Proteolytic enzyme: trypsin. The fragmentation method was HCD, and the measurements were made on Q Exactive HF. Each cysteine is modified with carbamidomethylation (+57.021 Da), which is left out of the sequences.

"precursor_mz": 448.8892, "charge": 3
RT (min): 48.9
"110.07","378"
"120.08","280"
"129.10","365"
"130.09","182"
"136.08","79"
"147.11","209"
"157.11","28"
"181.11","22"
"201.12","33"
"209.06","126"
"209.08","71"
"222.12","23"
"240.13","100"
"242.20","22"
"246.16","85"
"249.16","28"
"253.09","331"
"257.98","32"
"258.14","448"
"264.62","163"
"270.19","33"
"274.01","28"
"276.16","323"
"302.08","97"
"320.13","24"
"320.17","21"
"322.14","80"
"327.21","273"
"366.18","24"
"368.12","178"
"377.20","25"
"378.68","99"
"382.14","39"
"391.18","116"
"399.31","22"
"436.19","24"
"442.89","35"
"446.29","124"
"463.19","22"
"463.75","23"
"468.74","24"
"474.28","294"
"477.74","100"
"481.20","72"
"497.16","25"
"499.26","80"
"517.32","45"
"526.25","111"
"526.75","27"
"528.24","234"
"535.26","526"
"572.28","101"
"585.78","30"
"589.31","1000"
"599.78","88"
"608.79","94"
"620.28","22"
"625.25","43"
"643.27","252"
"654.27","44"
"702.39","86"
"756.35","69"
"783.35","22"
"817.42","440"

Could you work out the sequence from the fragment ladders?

Since the precursor at m/z 448.8892 has charge 3+, its neutral mass is 1343.646 Da.

Reading from the C-terminal end, the y series starts at water plus a proton (19.018):
y1 147.11: +128.09 = K
y2 276.16: +129.05 = E
y3 391.18: +115.02 = D
y4 528.24: +137.06 = H
y5 643.27: +115.03 = D
y6 756.35: +113.08 = L/I
From the last y ion to the whole peptide (MH+): 588.30 = a stretch that the mass alone does not identify

From a start of one proton (1.007), the b ions read from the N-terminal end:
b2 270.19: +269.18 = possibly L/I + R (order not shown)
b3 327.21: +57.02 = G
b4 474.28: +147.07 = F
b5 589.31: +115.03 = D
b6 702.39: +113.08 = L/I
b7 817.42: +115.03 = D

These steps get as far as (269.18 Da)GFDLDHDEK, leaving the gaps open. L is written for L/I.

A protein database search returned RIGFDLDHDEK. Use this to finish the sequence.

- RI: calculated 269.185, observed 269.18
The whole peptide comes to 1343.647 Da, against 1343.646 measured.

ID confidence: 99%
Annotation: 147.11 (y1), 276.16 (y2), 391.18 (y3), 528.24 (y4), 264.62 (y4++), 643.27 (y5), 322.14 (y5++), 756.35 (y6), 378.68 (y6++), 436.19 (y7++), 270.19 (b2), 327.21 (b3), 474.28 (b4), 589.31 (b5), 702.39 (b6), 817.42 (b7), 477.74 (b8++), 535.26 (b9++), 599.78 (b10++), 129.10 (y1-H2O), 130.09 (y1-NH3), 258.14 (y2-H2O), 625.25 (y5-H2O), 572.28 (b5-NH3), 468.74 (b8-H2O++), 526.25 (b9-H2O++), 526.75 (b9-NH3++), 242.20 (a2), 446.29 (a4), 442.89 (parent-H2O+++), 253.09 (int. DH), 320.13 (int. GFD), 366.18 (int. LDH), 368.12 (int. DHD), 382.14 (int. HDE), 481.20 (int. DLDH), 497.16 (int. DHDE), 110.07 (imm H), 120.08 (imm F)